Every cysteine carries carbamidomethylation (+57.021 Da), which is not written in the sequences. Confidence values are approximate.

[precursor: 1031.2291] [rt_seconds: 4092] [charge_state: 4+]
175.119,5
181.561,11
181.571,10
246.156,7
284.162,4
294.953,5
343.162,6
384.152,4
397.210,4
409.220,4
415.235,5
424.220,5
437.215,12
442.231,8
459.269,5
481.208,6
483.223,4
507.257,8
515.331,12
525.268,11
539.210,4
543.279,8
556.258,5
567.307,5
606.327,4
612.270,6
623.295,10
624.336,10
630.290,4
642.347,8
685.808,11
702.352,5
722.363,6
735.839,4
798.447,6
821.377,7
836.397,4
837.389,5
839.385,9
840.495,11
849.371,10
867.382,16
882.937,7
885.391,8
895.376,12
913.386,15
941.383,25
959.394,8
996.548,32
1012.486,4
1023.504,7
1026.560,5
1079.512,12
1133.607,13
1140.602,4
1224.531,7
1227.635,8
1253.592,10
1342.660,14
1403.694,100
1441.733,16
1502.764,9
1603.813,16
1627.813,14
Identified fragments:
- y1 +R, 175.119
- y4 +VGQ, 459.269
- y7 +PLE, 798.447
- y9 +PT, 996.548
- y10 +H, 1133.607
- y10++, 567.307
- y17++, 1012.486
- y22++, 1253.592
- b3 +FPK(+42.01), 415.235
- b9++, 556.258
- b11++ +MQ, 685.808
- b10-H2O, 1224.531
Best candidate: FPK(+42.01)EVEDHSMQVM(+15.99)PGDNVEMECDLIHPTPLEVGQR
Chance of being right: 85%
Elemental formula: C175H273N47O60S4; Error: +5.7 ppm; Matched intensity: 17%; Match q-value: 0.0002; Organism: Saccharomyces cerevisiae; Observed mass: 4120.887 Da

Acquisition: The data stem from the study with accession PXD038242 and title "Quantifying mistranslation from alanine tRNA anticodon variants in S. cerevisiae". The material is from Saccharomyces cerevisiae. The study measures how much alanine is wrongly incorporated into yeast proteins when cells express one of 57 alanine tRNAs with altered anticodons. Each strain carries a single-copy plasmid with one tRNA variant under doxycycline induction, and the proteome is analysed by LC-MS/MS to detect substitutions of the codon-specified amino acid by alanine. Proteins were proteolysed with trypsin. Instrument and fragmentation method: Orbitrap Eclipse, HCD.